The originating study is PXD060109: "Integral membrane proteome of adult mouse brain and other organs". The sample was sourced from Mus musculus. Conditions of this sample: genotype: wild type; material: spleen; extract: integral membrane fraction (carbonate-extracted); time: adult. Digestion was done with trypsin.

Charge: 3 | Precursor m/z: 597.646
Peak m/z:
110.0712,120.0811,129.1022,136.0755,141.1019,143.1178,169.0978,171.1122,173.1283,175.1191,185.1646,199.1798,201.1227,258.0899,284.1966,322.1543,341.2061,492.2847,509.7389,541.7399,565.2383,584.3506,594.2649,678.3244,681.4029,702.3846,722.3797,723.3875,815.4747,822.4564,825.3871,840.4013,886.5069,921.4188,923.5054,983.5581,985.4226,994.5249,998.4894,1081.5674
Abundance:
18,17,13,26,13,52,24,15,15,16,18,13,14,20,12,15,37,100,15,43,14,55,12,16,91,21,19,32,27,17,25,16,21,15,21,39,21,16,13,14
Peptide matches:
1. GILLC(cam)HVDSDPPAQLR (0.90)
Chemical formula: C77H127N23O24S
Calculated monoisotopic mass: 1789.9145 Da
Taxon: Mus musculus
Fragment assignments: 110.0712 imm. H, 143.1178 a2, 171.1122 b2, 175.1191 y1, 284.1966 b3, 341.2061 y6(2+), 584.3506 y5, 681.4029 y6, 998.4894 y9
Likely co-fragmented peptide: IPC(cam)FLAGDM(ox)R, charge 2, m/z 598.28; its peaks: 322.1543 y2, 565.2383 y5, 678.3244 y6, 825.3871 y7, 985.4226 y8